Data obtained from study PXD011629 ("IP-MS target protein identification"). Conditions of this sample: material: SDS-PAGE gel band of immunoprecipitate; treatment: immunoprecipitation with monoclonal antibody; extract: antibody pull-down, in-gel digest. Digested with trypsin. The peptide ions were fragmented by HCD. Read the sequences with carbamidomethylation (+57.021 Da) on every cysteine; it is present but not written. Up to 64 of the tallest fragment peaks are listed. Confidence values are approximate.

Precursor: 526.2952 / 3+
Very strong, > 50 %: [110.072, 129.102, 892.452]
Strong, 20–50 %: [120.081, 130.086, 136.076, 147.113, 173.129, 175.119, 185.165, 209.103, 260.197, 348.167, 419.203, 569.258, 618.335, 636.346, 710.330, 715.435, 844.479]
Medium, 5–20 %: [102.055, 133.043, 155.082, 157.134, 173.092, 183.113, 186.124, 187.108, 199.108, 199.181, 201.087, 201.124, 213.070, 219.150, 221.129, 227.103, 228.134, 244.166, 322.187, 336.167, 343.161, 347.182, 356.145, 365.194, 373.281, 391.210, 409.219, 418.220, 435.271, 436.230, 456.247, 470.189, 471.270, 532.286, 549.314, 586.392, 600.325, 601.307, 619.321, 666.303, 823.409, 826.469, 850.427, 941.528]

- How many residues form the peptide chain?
  It contains 14 residues.

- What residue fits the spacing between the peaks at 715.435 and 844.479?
  With a residue mass of 129.043, glutamate (E) matches the gap of 129.044.

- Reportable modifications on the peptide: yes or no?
  Modifications to report: none.

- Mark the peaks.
  y1 at 147.113 | y2 at 260.197 | y3 at 373.281 | y5 at 586.392 | y6 at 715.435 | y7 at 844.479 | y8 at 941.528 | y8^2 at 471.270 | b2 at 228.134 | b3 at 365.194 | b4 at 436.230 | b5 at 549.314 | b6 at 636.346 | y1-H2O at 129.102 | y1-NH3 at 130.086 | y7-H2O at 826.469 | b3-H2O at 347.182 | b3-NH3 at 348.167 | b4-H2O at 418.220 | b4-NH3 at 419.203 | b5-NH3 at 532.286 | b6-H2O at 618.335 | b6-NH3 at 619.321 | int HAL at 322.187 | int ENV at 343.161 | int PEE at 356.145 | int HALS at 409.219 | int ENVI at 456.247 | int PEEN at 470.189 | int PEENV at 569.258 | Imm-E at 102.055 | Imm-H at 110.072

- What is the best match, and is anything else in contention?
  QVHALSPEENVIIK
Confidence in the match: confident, 99%

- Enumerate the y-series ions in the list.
  y1, y2, y3, y5, y6, y7 and y8.

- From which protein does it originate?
  DNA damage-regulated autophagy modulator protein 2 (DRAM2, Q6UX65, Homo sapiens), residues 77 to 90.